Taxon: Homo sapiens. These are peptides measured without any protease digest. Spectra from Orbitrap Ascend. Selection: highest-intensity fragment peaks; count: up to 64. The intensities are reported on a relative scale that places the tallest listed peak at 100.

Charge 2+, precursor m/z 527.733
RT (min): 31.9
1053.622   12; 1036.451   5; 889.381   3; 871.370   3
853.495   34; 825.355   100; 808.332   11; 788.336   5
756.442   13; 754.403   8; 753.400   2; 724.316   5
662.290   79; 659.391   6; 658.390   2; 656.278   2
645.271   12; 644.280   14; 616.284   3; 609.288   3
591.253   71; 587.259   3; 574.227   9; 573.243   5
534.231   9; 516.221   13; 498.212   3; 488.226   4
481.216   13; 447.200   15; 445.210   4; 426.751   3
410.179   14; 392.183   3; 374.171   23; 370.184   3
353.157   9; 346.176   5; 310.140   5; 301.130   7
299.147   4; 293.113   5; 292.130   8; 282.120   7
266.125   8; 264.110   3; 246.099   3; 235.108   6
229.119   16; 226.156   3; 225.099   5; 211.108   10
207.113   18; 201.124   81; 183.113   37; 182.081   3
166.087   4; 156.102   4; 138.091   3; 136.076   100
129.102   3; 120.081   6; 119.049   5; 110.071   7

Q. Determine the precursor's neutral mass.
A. 1053.451 Da, the result of (m/z minus 1.00728) times 2.

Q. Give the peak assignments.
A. y1 +F at 166.087; b2 +YH at 301.130; b4 +NT at 516.221; b5 +A at 587.259; b7 +SN at 788.336; b8 +T at 889.381; b4-H2O at 498.212; b6-H2O at 656.278; b8-H2O at 871.370; a4 at 488.226; immonium H at 110.071; immonium F at 120.081; immonium Y at 136.076

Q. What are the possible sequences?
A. YHNTASNTF (0.99)
Probably mixed in: EVYAGSHQY, 2+, precursor 527.24. Ions: y1 at 182.081; b2 at 229.119; y2 at 310.140; b3 at 392.183; y3 at 447.200; y4 at 534.231; y5 at 591.253; y6 at 662.290; y7 at 825.355